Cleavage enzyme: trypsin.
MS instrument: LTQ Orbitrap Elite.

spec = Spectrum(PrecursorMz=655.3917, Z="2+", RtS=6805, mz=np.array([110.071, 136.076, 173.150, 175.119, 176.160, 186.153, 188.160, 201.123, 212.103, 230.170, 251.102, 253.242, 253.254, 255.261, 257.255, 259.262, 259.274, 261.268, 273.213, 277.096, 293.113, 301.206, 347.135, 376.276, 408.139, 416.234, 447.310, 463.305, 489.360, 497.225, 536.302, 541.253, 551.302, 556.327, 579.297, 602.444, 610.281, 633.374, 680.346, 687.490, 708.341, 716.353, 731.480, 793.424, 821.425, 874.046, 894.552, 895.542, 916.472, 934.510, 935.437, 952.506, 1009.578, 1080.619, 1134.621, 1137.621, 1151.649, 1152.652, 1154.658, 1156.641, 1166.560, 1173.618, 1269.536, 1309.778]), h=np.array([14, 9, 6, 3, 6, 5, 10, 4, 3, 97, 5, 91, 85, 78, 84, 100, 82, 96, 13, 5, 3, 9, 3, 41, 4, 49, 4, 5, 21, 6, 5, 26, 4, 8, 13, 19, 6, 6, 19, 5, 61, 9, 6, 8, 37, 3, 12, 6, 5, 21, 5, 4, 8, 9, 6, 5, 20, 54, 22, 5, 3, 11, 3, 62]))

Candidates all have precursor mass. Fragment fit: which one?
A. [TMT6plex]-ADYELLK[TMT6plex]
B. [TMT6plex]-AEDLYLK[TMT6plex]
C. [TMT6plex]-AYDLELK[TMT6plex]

The answer is A, [TMT6plex]-ADYELLK[TMT6plex]. Matched b and y ions stand at 12 for A, 6 for B and 8 for C.

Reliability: confident
Fragment assignments: y1 = 376.276, y2 = 489.360, y3 = 602.444, y4 = 731.480, y5 = 894.552, y6 = 1009.578, b1 = 301.206, b2 = 416.234, b3 = 579.297, b4 = 708.341, b5 = 821.425, b6 = 934.510, a1 = 273.213, a3 = 551.302, a4 = 680.346, parent = 1309.778, int. DYE = 408.139, imm(Y) = 136.076, whole tag = 230.170